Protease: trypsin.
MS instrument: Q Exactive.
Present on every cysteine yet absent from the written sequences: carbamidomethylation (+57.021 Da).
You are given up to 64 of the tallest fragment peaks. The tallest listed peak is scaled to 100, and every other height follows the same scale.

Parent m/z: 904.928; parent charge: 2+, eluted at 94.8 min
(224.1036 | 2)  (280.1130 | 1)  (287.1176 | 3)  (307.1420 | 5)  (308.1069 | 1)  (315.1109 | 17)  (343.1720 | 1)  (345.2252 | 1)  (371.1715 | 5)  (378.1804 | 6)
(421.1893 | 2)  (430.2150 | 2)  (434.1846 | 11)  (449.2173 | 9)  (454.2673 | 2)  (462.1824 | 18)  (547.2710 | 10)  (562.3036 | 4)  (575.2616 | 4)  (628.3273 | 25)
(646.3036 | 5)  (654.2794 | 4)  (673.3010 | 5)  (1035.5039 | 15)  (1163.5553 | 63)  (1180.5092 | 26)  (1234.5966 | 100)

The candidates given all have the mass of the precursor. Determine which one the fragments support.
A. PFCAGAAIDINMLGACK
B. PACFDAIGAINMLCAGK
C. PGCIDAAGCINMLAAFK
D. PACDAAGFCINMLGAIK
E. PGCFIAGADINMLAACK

Answer E: PGCFIAGADINMLAACK. Matching the b and y ions to the spectrum gives 2 for A, 0 for B, 1 for C, 0 for D and 11 for E.

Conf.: 0.99
Matched peaks:
* 280.1130 = internal CF-CO
* 287.1176 = a3
* 307.1420 = y2
* 308.1069 = internal CF
* 315.1109 = b3
* 378.1804 = y3
* 421.1893 = internal CFI
* 430.2150 = internal NMLA
* 434.1846 = a4
* 449.2173 = y4
* 462.1824 = b4
* 547.2710 = a5
* 562.3036 = y5
* 575.2616 = b5
* 646.3036 = b6
* 1035.5039 = y9
* 1163.5553 = y11
* 1234.5966 = y12